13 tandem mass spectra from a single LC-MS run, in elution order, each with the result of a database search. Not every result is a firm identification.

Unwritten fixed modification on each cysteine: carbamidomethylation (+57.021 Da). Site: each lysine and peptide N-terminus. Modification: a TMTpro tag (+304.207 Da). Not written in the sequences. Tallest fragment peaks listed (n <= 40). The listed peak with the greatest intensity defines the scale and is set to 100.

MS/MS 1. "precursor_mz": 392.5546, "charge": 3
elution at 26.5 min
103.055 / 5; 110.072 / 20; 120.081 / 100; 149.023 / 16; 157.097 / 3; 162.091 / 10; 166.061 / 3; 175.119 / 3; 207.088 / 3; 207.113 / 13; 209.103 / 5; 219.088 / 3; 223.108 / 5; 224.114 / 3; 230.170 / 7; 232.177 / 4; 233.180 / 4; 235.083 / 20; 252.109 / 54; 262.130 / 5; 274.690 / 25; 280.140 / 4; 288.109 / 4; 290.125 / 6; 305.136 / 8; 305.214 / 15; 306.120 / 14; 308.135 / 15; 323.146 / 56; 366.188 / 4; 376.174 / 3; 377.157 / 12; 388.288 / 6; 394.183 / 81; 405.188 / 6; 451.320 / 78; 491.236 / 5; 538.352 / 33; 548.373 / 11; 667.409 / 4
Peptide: not identified

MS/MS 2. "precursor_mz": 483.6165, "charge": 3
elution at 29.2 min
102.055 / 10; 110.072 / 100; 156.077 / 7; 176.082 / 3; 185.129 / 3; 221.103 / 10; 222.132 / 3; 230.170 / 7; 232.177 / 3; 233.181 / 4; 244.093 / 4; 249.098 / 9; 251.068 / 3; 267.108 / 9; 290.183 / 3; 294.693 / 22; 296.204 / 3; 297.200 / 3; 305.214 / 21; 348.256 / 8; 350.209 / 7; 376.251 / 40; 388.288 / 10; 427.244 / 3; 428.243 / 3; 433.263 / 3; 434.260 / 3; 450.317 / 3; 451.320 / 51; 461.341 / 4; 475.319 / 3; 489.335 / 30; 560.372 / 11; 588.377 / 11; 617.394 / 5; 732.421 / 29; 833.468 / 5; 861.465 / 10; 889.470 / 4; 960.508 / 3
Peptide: AIAGDEHK
P(correct): 99%
Intensity explained: 83%
What each peak is:
102.055,imm E
110.072,imm H
185.129,internal IA
244.093,internal AGD
249.098,internal EH-H2O
267.108,internal EH
294.693,y(2)++
305.214,intact tag
348.256,a(1)
350.209,y(3)-H2O++
376.251,b(1)
451.320,y(1)
461.341,a(2)
489.335,b(2)
560.372,b(3)
588.377,y(2)
617.394,b(4)
732.421,b(5)
833.468,a(6)
861.465,b(6)
889.470,y(5)
960.508,y(6)

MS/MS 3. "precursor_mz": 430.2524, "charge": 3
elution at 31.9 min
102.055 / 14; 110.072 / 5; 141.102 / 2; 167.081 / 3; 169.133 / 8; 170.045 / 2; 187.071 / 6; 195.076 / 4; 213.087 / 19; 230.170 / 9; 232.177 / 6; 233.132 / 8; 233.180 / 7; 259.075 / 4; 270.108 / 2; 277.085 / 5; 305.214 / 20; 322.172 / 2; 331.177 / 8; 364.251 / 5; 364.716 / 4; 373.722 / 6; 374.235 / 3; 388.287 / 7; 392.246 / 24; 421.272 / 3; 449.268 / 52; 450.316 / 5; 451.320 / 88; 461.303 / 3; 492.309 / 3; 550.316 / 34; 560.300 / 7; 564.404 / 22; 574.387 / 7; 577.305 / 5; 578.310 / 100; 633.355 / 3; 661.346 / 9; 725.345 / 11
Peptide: unidentified

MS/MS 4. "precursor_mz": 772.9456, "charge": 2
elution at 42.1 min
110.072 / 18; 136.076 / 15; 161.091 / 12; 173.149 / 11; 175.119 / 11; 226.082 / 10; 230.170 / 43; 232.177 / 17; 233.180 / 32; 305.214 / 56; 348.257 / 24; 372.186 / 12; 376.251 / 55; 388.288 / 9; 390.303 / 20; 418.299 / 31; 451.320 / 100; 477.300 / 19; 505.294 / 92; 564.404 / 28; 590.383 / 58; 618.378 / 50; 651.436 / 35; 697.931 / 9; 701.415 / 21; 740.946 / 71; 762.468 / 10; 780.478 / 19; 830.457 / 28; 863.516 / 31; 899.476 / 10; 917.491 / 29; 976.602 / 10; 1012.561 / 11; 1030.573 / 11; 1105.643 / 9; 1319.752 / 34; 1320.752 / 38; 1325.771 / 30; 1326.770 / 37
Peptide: AEIM(+15.99)ESIK
P(correct): 99%
Intensity explained: 65%
What each peak is:
305.214,intact tag
348.257,a(1)
376.251,b(1)
451.320,y(1)
477.300,a(2)
505.294,b(2)
564.404,y(2)
590.383,a(3)
618.378,b(3)
651.436,y(3)
701.415,b(4)-CH4SO
740.946,prec-CH4SO++
762.468,y(4)-H2O
780.478,y(4)
830.457,b(5)-CH4SO
863.516,y(5)-CH4SO
917.491,b(6)-CH4SO
976.602,y(6)-CH4SO
1030.573,b(7)-CH4SO
1105.643,y(7)-CH4SO

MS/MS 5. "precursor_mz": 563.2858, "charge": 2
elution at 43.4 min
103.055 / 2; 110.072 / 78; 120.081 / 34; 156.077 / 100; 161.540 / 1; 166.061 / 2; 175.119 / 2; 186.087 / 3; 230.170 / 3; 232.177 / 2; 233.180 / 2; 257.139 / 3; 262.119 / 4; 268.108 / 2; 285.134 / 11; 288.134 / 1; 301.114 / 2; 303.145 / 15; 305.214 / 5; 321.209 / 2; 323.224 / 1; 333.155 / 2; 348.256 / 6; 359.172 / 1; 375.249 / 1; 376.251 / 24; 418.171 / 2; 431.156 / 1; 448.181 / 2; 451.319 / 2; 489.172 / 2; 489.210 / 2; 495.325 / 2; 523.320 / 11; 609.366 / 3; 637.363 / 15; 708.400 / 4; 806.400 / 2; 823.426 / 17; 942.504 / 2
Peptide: AFNADFH
P(correct): 99%
Intensity explained: 92%
What each peak is:
110.072,imm H
120.081,imm F
156.077,y(1)
186.087,internal NA
262.119,internal FN
285.134,y(2)-H2O
301.114,internal NAD
303.145,y(2)
305.214,intact tag
333.155,internal FNA
348.256,a(1)
376.251,b(1)
418.171,y(3)
448.181,internal FNAD
489.210,y(4)
495.325,a(2)
523.320,b(2)
609.366,a(3)
637.363,b(3)
708.400,b(4)
806.400,b(5)-NH3
823.426,b(5)

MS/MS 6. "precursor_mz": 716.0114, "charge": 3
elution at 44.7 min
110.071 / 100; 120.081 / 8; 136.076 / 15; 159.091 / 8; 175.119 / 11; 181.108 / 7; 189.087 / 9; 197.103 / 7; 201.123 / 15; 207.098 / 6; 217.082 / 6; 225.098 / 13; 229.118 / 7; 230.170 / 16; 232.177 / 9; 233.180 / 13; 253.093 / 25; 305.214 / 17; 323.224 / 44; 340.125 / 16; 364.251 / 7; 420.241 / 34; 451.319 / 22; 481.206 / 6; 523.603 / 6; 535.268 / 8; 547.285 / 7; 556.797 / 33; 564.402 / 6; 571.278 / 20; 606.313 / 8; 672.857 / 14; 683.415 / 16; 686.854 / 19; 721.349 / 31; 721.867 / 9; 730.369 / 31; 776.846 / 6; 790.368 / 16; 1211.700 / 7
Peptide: unassigned

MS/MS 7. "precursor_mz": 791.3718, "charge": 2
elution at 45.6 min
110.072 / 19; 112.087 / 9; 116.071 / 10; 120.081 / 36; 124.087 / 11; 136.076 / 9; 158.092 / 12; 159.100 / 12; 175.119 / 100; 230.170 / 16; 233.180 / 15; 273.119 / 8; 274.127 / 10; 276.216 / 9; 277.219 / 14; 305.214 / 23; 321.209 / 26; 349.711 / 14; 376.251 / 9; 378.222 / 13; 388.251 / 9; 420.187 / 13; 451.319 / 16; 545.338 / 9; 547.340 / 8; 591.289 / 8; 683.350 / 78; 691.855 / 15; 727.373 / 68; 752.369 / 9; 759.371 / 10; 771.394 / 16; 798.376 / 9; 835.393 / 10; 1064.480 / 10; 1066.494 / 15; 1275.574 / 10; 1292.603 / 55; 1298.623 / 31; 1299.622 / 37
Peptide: M(+15.99)ANM(+15.99)DFVFDR
P(correct): 90%
Intensity explained: 48%
What each peak is:
112.087,imm R-NH3
120.081,imm F
158.092,y(1)-NH3
175.119,y(1)
273.119,y(2)-NH3
305.214,intact tag
420.187,y(3)-NH3
683.350,y(5)
759.371,prec-CH4SO++
798.376,y(6)
835.393,b(5)-CH4SO
1066.494,y(9)-CH4SO
1275.574,b(8)-NH3
1292.603,b(8)

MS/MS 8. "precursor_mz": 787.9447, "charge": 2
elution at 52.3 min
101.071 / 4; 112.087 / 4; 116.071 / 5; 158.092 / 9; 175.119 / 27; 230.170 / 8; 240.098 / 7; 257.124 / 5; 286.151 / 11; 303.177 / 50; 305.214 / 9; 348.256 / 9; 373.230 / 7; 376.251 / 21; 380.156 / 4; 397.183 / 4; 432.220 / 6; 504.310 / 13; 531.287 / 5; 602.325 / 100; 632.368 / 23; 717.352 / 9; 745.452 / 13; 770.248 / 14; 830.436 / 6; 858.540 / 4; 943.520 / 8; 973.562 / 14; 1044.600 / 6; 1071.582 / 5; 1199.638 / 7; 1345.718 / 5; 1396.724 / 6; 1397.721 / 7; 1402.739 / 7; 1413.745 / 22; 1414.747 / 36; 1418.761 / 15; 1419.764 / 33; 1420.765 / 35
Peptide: AQQLLDAVEQR
P(correct): 99%
Intensity explained: 63%
What each peak is:
101.071,imm Q
112.087,imm R-NH3
158.092,y(1)-NH3
175.119,y(1)
257.124,internal QQ
286.151,y(2)-NH3
303.177,y(2)
305.214,intact tag
348.256,a(1)
376.251,b(1)
432.220,y(3)
504.310,b(2)
531.287,y(4)
602.325,y(5)
632.368,b(3)
717.352,y(6)
745.452,b(4)
830.436,y(7)
858.540,b(5)
943.520,y(8)
973.562,b(6)
1044.600,b(7)
1071.582,y(9)
1199.638,y(10)

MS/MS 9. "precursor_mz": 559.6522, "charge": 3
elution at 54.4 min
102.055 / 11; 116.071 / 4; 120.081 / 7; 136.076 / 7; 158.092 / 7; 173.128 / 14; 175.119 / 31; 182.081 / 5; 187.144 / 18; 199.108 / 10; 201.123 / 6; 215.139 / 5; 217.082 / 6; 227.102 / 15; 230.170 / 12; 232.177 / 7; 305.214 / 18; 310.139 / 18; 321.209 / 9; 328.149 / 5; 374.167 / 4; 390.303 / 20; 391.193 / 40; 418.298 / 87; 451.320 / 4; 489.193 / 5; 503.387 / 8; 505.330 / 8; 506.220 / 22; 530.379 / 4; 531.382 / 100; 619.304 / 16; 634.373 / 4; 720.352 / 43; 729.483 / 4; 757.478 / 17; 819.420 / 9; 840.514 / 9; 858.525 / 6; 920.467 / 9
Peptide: LLPETVTIDSER
P(correct): 99%
Intensity explained: 89%
What each peak is:
102.055,imm E
158.092,y(1)-NH3
173.128,internal TV-CO
175.119,y(1)
187.144,internal TI-CO
199.108,internal PE-CO
201.123,internal TV
215.139,internal TI
217.082,internal SE
227.102,internal PE
305.214,intact tag
310.139,internal PET-H2O
328.149,internal PET
374.167,y(3)-NH3
390.303,a(1)
391.193,y(3)
418.298,b(1)
489.193,y(4)-NH3
503.387,a(2)
506.220,y(4)
531.382,b(2)
619.304,y(5)
720.352,y(6)
729.483,a(4)
757.478,b(4)
819.420,y(7)
840.514,b(5)-H2O
858.525,b(5)
920.467,y(8)

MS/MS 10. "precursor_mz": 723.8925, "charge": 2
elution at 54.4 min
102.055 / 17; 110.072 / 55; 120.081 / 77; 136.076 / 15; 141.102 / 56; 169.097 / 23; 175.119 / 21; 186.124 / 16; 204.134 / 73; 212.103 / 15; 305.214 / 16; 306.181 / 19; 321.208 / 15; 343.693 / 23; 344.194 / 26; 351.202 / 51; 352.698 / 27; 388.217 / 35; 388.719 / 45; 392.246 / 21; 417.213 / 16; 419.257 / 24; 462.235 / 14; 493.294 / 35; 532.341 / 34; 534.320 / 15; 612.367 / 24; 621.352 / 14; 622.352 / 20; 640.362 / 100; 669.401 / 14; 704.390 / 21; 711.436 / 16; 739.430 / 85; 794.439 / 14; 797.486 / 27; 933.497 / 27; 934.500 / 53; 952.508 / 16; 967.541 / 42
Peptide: not identified

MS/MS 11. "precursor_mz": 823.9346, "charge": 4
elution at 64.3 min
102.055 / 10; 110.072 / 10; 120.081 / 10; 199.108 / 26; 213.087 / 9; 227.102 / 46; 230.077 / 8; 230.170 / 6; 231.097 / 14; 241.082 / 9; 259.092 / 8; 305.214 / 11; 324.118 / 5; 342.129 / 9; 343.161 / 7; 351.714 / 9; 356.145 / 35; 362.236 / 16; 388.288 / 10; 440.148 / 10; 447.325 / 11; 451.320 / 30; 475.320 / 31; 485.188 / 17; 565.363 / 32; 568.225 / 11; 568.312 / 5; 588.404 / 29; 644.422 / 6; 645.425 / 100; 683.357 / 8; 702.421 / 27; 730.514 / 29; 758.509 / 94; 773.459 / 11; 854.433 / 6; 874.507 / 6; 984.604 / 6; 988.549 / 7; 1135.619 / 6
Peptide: GLLGLPEEETELDNLTEFNTAHNK
P(correct): 99%
Intensity explained: 92%
What each peak is:
102.055,imm E
110.072,imm H
120.081,imm F
199.108,internal PE-CO
213.087,internal ET-H2O
227.102,internal PE
230.077,internal DN
231.097,internal ET
241.082,internal EE-H2O
259.092,internal EE
305.214,intact tag
343.161,internal LDN
351.714,y(3)++
356.145,internal PEE
362.236,b(1)
447.325,a(2)
451.320,y(1)
475.320,b(2)
485.188,internal PEEE
565.363,y(2)
568.312,y(7)++
588.404,b(3)
645.425,b(4)
683.357,y(9)++
702.421,y(3)
730.514,a(5)
758.509,b(5)
773.459,y(4)
854.433,y(12)++
874.507,y(5)
984.604,b(7)
988.549,y(6)
1135.619,y(7)

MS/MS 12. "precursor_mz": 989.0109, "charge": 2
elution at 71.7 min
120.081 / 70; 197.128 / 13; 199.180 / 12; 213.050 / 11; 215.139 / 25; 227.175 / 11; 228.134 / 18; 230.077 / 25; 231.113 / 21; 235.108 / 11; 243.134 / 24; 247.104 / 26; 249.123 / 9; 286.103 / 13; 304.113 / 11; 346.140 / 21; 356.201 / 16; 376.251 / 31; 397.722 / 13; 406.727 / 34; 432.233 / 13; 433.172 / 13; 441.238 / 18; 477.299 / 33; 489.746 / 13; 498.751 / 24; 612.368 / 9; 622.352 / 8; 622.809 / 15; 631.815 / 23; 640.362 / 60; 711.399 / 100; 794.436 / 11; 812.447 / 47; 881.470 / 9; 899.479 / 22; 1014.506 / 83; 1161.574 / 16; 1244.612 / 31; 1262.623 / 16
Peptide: no confident match

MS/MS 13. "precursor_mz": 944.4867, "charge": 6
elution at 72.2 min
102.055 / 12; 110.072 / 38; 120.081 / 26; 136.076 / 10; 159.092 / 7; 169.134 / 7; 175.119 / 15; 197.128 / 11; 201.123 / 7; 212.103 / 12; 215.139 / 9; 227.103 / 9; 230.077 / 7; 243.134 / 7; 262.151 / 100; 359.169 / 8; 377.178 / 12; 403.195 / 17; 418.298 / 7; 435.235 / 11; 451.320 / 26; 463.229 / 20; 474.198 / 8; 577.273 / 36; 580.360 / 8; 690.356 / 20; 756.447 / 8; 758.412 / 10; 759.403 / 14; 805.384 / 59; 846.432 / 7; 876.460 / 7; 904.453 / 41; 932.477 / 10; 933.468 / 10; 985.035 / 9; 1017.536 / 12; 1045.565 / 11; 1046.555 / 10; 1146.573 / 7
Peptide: unknown

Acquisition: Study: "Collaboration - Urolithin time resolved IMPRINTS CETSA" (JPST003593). Taxonomy: Homo sapiens. Time-resolved IMPRINTS-CETSA was used to profile changes in protein thermal stability and abundance in HEK293 cells treated with urolithin. Cells from three biological replicates treated with DMSO or urolithin for 30 min, 2 h, 6 h and 12 h were heated and multiplexed with TMT16 labels, and each multiplex was fractionated before LC-MS. Sample details: strain: HEK293; material: cells; fraction: 8. The protein sample was treated with trypsin for digestion. Fragmentation by HCD; spectra measured on Q Exactive.